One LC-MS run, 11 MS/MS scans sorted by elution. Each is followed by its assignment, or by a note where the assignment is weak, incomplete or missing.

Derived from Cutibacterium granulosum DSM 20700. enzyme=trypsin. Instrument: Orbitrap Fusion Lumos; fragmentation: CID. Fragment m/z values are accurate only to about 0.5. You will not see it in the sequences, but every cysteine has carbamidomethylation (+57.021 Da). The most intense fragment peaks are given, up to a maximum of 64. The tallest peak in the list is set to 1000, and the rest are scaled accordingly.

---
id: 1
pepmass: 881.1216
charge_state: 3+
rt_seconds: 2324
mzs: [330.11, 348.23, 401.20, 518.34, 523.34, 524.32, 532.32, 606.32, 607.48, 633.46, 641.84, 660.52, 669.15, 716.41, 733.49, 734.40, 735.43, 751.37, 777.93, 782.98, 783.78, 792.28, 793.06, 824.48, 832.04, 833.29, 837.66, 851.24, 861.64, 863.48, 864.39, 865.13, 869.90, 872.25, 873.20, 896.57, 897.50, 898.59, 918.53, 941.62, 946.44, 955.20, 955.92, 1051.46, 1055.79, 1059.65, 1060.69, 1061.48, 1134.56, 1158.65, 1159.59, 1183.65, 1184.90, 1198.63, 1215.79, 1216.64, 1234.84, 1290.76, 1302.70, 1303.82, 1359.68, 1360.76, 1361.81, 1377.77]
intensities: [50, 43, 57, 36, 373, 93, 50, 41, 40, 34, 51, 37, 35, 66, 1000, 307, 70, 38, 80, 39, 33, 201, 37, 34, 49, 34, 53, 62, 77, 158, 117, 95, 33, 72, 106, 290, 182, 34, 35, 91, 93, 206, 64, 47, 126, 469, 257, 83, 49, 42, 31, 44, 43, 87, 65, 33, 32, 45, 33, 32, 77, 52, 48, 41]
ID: FVTALKEEHQVGSGVYYPIPNHR 99%
Fragment annotation: y4 (523.34), y6 (733.49), y7 (896.57), y8 (1059.65), y9 (1158.65), y10 (1215.79), y11 (1302.70), y12 (1359.68), y18 2+ (1055.79), b3 (348.23), b5 (532.32), b6 (660.52), b8 (918.53), b10 (1183.65), b11 2+ (641.84), b15 2+ (792.28), b17 2+ (955.20), b4-H2O (401.20), b17-H2O 2+ or b17-NH3 2+ (946.44), y4 iso1 (524.32), y6 iso1 (734.40), y7 iso1 (897.50), y8 iso1 (1060.69), y9 iso1 (1159.59), y10 iso1 (1216.64), y11 iso1 (1303.82), y12 iso1 (1360.76)

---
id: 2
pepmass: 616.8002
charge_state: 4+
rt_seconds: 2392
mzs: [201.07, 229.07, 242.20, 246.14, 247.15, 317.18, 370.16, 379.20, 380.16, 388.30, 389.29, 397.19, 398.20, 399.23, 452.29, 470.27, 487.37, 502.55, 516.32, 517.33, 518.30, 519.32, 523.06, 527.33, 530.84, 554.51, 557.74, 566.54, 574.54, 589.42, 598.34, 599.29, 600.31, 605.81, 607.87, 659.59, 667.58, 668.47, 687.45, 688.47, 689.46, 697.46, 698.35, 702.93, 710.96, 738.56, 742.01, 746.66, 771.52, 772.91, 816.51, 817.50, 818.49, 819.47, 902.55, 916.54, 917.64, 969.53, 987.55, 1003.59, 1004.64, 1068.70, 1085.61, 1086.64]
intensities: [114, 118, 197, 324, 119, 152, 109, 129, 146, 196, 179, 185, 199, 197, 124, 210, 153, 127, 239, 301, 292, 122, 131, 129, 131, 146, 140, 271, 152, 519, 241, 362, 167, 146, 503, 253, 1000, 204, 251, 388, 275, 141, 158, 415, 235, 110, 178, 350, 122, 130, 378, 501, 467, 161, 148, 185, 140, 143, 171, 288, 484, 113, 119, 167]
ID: KLPIFDGMAASPEPM[Oxidation]HDIHDAR 85%
Fragment annotation: y2 (246.14), y11 2+ (667.58), y12 2+ (710.96), y13 2+ (746.66), y20 3+ (742.01), b2 (242.20), b4 (452.29), b5 (599.29), b7 (771.52), b8 (902.55), b9 2+ (487.37), b10 2+ (523.06), b11 2+ (566.54), b6-NH3 (697.46), b5 iso1 (600.31)

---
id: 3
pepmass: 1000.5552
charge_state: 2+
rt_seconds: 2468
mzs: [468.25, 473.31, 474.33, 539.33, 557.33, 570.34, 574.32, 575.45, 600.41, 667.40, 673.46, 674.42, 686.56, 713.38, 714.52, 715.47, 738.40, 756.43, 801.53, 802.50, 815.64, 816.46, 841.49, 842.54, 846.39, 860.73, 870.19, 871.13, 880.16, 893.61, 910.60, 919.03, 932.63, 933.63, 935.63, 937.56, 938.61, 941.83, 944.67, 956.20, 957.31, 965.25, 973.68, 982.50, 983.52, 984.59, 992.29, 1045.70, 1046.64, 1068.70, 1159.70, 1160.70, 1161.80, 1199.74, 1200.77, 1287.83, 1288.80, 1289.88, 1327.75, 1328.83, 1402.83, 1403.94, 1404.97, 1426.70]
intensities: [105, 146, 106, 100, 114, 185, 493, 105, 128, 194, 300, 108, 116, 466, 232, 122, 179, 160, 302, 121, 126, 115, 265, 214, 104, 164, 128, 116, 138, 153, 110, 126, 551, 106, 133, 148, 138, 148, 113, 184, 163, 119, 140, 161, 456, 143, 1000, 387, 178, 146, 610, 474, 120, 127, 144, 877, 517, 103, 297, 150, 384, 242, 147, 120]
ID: IKENLDKNLMQVTALNR 99%
Fragment annotation: y4 (473.31), y5 (574.32), y6 (673.46), y7 (801.53), y8 (932.63), y9 (1045.70), y10 (1159.70), y11 (1287.83), y12 (1402.83), y14 2+ (815.64), y15 2+ (880.16), b6 (713.38), b7 (841.49), b9 (1068.70), b10 (1199.74), b11 (1327.75), b12 (1426.70), y5-NH3 (557.33), b4-NH3 (468.25), b8-H2O (937.56), a5 (570.34), y5 iso1 (575.45), y6 iso1 (674.42), b6 iso1 (714.52), y7 iso1 (802.50), y8 iso1 (933.63), y9 iso1 (1046.64), y10 iso1 (1160.70), y11 iso1 (1288.80), b11 iso1 (1328.83), y12 iso1 (1403.94)

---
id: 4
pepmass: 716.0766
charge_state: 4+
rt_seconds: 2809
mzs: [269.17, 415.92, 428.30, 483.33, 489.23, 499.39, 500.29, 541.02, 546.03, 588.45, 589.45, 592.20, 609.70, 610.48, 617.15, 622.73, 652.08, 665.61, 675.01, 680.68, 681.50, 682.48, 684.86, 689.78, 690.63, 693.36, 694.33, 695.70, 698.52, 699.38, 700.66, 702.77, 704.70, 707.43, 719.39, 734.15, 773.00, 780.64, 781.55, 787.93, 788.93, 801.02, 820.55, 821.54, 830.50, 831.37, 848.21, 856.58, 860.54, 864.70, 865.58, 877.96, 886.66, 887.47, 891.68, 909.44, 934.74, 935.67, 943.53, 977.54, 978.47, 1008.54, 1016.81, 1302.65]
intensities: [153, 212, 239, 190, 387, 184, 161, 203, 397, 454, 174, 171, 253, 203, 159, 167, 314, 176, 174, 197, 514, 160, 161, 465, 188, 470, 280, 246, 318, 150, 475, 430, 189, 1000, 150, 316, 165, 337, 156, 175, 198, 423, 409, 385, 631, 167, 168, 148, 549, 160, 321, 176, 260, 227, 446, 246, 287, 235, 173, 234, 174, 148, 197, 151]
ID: HM[Oxidation]TIWGNHSSTQYPDLFHTEVCGK 98%
Fragment annotation: y5 (592.20), y6 (693.36), y7 (830.50), y7 2+ (415.92), y8 (977.54), y9 2+ (546.03), y11 (1302.65), y11 2+ (652.08), y14 2+ (848.21), y15 2+ (891.68), y18 3+ (707.43), b4 (499.39), b9 2+ (541.02), b13 2+ (780.64), b15 2+ (886.66), b17 2+ (1016.81), b12-H2O 2+ (689.78), y8 2+ or y12 3+ (489.23), y6 iso1 (694.33), y7 iso1 (831.37), y8 iso1 (978.47)

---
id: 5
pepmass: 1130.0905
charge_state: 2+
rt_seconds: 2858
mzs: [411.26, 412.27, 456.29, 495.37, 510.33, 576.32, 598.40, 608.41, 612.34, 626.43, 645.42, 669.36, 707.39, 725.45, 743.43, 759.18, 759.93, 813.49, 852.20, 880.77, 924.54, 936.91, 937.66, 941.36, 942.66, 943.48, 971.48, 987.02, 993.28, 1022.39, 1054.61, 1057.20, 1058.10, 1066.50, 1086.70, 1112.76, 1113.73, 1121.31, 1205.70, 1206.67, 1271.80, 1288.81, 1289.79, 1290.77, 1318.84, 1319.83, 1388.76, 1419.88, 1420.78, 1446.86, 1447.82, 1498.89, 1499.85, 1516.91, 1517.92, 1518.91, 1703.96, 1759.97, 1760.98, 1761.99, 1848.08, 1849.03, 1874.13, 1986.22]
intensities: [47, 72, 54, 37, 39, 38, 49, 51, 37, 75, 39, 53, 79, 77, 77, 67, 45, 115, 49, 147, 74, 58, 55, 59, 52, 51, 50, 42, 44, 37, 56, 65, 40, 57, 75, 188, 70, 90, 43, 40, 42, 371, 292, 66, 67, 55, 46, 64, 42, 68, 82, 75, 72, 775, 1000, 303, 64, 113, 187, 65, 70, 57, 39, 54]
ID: VSTVIGWPMPHLQGSASVHGAK 99%
Fragment annotation: y4 (412.27), y6 (598.40), y7 (669.36), y9 (813.49), y11 (1054.61), y13 (1288.81), y14 (1419.88), y15 (1516.91), y15 2+ (759.18), y16 2+ (852.20), y17 (1759.97), y17 2+ (880.77), b7 (743.43), b9 (971.48), b11 (1205.70), b12 (1318.84), b13 (1446.86), b18 (1848.08), y13-NH3 (1271.80), y15-H2O (1498.89), b7-H2O (725.45), parent-H2O 2+ (1121.31), b11 iso1 (1206.67), y13 iso1 (1289.79), b12 iso1 (1319.83), y14 iso1 (1420.78), b18 iso1 (1849.03)

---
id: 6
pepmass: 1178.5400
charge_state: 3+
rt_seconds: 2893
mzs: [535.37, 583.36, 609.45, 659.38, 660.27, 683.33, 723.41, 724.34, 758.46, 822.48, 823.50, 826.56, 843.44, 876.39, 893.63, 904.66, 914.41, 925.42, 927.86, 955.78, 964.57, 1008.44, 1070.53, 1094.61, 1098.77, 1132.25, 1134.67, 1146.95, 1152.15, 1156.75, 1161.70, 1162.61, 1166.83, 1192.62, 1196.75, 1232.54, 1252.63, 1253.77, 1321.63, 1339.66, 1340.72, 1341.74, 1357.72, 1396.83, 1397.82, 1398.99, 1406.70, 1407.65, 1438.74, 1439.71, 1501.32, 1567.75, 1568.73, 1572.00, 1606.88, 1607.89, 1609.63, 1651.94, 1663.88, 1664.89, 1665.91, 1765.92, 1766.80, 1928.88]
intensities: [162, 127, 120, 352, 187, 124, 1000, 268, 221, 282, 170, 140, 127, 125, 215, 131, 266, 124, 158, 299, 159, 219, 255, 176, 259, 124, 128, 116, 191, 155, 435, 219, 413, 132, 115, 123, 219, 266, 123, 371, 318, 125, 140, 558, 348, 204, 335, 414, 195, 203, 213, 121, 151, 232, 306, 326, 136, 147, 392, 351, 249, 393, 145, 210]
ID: TPGHPEYGHTDFVETTTGPLGSGTSNAVGMAM[Oxidation]AAR 60% / TPGHPEYGHTDFVETTTGPLGSGTSNAVGM[Oxidation]AMAAR 30%
Too few site-determining ions to place the modification firmly.
Fragment annotation for the leading candidate: y5 (535.37), y7 (723.41), y8 (822.48), y9 (893.63), y11 (1094.61), y13 (1252.63), y15 (1396.83), y17 (1606.88), y18 (1663.88), b11 (1192.62), b13 (1438.74), b14 (1567.75), b18 2+ (964.57), b25 3+ (843.44), b32 2+ (1609.63), y14 or b12 (1339.66), y7 iso1 (724.34), y8 iso1 (823.50), y15 iso1 (1397.82), b13 iso1 (1439.71), y17 iso1 (1607.89), y18 iso1 (1664.89)

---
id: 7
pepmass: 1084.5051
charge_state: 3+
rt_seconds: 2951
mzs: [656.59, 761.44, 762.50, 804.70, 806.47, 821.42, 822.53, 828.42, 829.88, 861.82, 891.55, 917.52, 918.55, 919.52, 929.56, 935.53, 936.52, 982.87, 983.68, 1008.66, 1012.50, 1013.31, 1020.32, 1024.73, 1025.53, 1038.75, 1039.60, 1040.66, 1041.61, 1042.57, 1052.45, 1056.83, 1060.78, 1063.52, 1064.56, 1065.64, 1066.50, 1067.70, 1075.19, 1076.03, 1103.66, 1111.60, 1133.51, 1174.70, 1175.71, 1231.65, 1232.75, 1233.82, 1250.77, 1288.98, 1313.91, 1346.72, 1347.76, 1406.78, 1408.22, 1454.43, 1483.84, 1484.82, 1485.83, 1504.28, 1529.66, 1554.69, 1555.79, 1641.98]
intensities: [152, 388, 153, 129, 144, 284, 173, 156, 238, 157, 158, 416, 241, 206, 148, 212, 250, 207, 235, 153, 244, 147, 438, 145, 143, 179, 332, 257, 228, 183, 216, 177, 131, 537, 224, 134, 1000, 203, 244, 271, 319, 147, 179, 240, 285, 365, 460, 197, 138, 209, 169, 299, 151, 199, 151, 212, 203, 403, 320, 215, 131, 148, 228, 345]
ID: MNVDTDTQYAFSRPVVDHVM[Oxidation]TNYSGM[Oxidation]LK 90%
Fragment annotation: y7 (828.42), y8 (929.56), y10 (1175.71), y15 2+ (861.82), y17 2+ (983.68), y22 2+ (1288.98), y25 2+ (1454.43), b13 (1529.66)

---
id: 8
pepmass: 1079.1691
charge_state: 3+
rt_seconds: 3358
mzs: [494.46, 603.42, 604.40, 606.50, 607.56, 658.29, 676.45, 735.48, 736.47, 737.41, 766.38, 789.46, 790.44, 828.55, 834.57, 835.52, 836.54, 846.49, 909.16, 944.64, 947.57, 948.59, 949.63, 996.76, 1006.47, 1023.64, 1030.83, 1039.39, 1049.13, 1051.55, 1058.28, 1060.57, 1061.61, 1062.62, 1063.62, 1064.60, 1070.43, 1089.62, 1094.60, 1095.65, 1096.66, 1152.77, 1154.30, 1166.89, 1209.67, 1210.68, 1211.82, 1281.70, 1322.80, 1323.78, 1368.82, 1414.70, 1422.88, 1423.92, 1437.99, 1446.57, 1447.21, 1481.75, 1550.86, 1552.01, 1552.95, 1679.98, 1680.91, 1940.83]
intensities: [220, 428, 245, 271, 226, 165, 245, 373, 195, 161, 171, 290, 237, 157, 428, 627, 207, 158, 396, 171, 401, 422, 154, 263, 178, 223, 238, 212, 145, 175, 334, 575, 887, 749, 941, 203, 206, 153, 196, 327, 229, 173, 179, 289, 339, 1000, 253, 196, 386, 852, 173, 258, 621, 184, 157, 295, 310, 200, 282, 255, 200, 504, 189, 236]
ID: MNVDTDTQYAFSRPVVDHVMTNYSGM[Oxidation]LK 75% / MNVDTDTQYAFSRPVVDHVM[Oxidation]TNYSGMLK 15%
Too few site-determining ions to place the modification firmly.
Fragment annotation for the leading candidate: y7 (828.55), y9 (1060.57), y18 2+ (1049.13), y25 2+ (1446.57), b6 (676.45), b18 2+ (1039.39), b20 2+ (1154.30), b6-H2O (658.29), b27 3+ or b18-NH3 2+ (1030.83)

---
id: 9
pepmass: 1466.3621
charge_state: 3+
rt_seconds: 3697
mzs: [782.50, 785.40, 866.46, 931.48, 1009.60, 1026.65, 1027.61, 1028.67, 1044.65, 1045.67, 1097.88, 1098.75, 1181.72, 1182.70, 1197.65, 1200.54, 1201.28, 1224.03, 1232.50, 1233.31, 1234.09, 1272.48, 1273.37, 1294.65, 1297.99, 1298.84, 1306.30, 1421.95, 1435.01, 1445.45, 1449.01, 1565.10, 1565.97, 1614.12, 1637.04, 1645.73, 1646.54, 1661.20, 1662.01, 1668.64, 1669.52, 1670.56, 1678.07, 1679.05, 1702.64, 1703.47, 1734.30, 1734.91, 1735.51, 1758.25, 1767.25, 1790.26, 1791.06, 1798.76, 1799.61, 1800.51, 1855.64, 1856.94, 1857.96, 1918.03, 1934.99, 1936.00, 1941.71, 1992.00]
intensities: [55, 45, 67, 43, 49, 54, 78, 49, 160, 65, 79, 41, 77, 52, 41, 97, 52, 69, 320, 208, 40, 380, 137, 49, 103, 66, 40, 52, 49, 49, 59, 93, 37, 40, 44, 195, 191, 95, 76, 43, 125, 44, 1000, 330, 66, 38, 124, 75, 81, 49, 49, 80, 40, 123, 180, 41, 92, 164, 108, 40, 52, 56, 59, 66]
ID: TTDVTGNIELPEGTEM[Oxidation]VMPGDNTTMSVHLIHPVAM[Oxidation]EEQLK 35% / TTDVTGNIELPEGTEMVM[Oxidation]PGDNTTMSVHLIHPVAM[Oxidation]EEQLK 15% / TTDVTGNIELPEGTEM[Oxidation]VMPGDNTTM[Oxidation]SVHLIHPVAMEEQLK 10%
Too few site-determining ions to place the modification firmly.
Fragment annotation for the leading candidate: y10 (1197.65), y22 2+ (1232.50), y23 2+ (1297.99), y31 2+ (1734.30), y32 2+ (1798.76), b9 (931.48), b10 (1044.65), b18 (1934.99), b31 2+ (1669.52), b33 2+ (1767.25), b8-NH3 (785.40), b10 iso1 (1045.67), b18 iso1 (1936.00)

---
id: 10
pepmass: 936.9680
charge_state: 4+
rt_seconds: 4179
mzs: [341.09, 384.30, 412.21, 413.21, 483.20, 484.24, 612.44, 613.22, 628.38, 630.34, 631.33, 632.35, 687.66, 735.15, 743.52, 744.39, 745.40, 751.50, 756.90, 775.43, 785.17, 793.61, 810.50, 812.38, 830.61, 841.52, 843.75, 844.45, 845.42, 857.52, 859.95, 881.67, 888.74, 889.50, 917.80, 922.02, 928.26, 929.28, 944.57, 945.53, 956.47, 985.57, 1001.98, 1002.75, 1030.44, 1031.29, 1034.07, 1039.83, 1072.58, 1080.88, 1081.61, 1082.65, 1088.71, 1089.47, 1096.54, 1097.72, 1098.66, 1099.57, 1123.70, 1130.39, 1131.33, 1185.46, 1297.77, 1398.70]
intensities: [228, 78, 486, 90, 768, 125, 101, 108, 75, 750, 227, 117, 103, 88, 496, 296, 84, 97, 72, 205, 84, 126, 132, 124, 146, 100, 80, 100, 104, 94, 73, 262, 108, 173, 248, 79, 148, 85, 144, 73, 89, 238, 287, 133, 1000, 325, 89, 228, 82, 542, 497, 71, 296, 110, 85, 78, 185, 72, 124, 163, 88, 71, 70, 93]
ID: [Gln->pyro-Glu]-QDNAAFLSQNITEAVTPTVPEGYVHVYHQYTIR 90%
Fragment annotation: y14 2+ (881.67), y17 2+ (1030.44), y18 2+ (1080.88), y19 2+ (1130.39), b3 (341.09), b4 (412.21), b5 (483.20), b6 (630.34), b7 (743.52), b8 (830.61), b10 (1072.58), y10-H2O (1297.77), b6-NH3 (613.22), b8-H2O (812.38), b13-NH3 (1398.70), a4 (384.30), b4 iso1 (413.21), b5 iso1 (484.24), b6 iso1 (631.33), b7 iso1 (744.39)

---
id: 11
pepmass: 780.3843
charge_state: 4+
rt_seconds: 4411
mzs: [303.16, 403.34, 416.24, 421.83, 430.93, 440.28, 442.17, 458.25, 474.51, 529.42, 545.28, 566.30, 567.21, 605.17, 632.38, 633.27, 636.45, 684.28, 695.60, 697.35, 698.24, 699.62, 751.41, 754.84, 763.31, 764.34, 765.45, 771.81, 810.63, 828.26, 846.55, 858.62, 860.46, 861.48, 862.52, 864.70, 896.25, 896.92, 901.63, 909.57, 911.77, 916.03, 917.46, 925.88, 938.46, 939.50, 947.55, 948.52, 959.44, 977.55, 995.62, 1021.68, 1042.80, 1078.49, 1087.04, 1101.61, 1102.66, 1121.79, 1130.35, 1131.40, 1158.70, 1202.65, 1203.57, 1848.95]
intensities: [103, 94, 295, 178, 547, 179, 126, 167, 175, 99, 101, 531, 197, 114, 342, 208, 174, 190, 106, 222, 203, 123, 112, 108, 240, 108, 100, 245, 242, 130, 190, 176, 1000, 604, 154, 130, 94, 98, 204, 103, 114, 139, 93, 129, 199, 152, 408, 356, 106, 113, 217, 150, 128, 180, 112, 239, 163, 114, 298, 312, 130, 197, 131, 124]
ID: GVTSIAYETVEMDDHSLPLLSPMSEIAGR 90%
Fragment annotation: y3 (303.16), y4 (416.24), y5 (545.28), y6 (632.38), y7 (763.31), y8 (860.46), y8 2+ (430.93), y9 (947.55), y9 2+ (474.51), y25 3+ (925.88), b5 (458.25), b6 (529.42), b17 (1848.95), b21 2+ (1130.35), b5-H2O (440.28), b17-H2O 2+ (916.03), y7 iso1 (764.34), y8 iso1 (861.48)